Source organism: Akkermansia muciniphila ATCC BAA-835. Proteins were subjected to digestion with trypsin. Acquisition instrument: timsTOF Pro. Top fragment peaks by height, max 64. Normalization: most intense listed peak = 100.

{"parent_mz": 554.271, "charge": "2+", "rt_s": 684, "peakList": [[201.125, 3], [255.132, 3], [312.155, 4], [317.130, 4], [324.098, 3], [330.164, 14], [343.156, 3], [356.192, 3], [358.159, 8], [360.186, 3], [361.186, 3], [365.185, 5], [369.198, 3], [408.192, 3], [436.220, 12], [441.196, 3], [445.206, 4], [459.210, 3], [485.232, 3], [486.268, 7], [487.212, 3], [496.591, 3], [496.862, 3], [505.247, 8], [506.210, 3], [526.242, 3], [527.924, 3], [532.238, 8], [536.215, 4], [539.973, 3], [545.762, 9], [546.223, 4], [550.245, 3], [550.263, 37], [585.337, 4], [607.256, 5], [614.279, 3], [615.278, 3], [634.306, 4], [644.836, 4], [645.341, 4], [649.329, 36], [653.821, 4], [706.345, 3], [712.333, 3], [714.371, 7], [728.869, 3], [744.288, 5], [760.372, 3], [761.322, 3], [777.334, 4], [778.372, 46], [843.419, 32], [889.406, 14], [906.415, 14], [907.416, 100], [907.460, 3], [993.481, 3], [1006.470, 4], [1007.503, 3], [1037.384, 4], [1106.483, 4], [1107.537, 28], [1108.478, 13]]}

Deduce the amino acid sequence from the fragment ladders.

Neutral mass 1106.527 Da (precursor m/z 554.271, 2+).

In the y series, reading runs from the C-terminus and begins at water plus a proton (19.018):
y(n) 365.185: +346.167 = a gap (residues unknown)
y(n) 436.220: +71.035 = A
y(n) 550.263: +114.043 = N
y(n) 649.329: +99.066 = V
y(n) 778.372: +129.043 = E
y(n) 907.416: +129.044 = E
y(n) 1006.470: +99.054 = V
From the last y ion to the intact peptide (MH+): 101.06 = T

b ions, from the N-terminus, starting at a proton (1.007):
b2 201.125: +200.118 = a gap that may be L/I + S, or T + V (this step gives no order)
b3 330.164: +129.039 = E
b4 459.210: +129.046 = E

Together the steps give TVEEVNA{346.167}, with each open stretch written as its mass.

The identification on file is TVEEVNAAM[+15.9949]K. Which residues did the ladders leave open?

AM[+15.9949]K weighs 346.167, for the gap of 346.167.
Its calculated mass is 1106.528 Da, and the precursor gives 1106.527.

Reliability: 99%
Peaks accounted for:
y3 365.185
y4 436.220
y5 550.263
y6 649.329
y7 778.372
y8 907.416
y9 1006.470
b2 201.125
b3 330.164
b4 459.210
y5-CH4SO 486.268
y6-CH4SO 585.337
y7-CH4SO 714.371
y7-H2O 760.372
y8-CH4SO 843.419
y8-H2O 889.406
y8-H2O²⁺ 445.206
b3-H2O 312.155
b4-H2O 441.196
precursor-NH3²⁺ 545.762
precursor 1107.537
int. VNAA 356.192
int. VEE 358.159